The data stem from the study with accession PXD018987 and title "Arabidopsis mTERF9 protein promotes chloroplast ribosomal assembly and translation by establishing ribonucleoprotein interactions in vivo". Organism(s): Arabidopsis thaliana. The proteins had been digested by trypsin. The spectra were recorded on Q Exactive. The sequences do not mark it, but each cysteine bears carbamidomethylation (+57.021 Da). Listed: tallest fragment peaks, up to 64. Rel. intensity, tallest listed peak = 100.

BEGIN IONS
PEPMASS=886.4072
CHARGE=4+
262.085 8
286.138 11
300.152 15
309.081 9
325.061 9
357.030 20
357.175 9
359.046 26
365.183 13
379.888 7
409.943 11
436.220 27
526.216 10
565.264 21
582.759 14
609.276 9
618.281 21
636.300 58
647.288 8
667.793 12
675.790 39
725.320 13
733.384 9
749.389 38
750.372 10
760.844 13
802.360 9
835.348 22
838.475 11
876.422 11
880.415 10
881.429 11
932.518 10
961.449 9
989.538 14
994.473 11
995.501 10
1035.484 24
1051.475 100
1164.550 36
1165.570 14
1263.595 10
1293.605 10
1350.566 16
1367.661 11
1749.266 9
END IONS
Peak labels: 365.183 -> y3, 436.220 -> y4, 565.264 -> y5, 636.300 -> y6, 749.389 -> y7, 880.415 -> y8, 994.473 -> y9, 1051.475 -> y10, 1293.605 -> y12, 835.348 -> b7, 526.216 -> b9²⁺, 582.759 -> b10²⁺, 618.281 -> b11²⁺, 1350.566 -> b12, 675.790 -> b12²⁺, 725.320 -> b13²⁺, 760.844 -> b14²⁺, 609.276 -> b11-H2O²⁺, 286.138 -> ADV internal, 300.152 -> LAD internal, 357.175 -> ADVA internal
Candidates:
1. M(+15.99)SKEVEDSELADVAAVSAGNNDEIGNMIAEAMSK with an M+1 precursor (high)
Molecular formula: C143H237N39O59S3 | Bonds covered: 16 of 33 | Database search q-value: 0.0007 | Protein match: Chaperonin 60 subunit beta 1, chloroplastic (CPN60B1, P21240) | Stretches of unproven order: M1-D7, S8-E9, A15-D22, E23-I24, M32-K34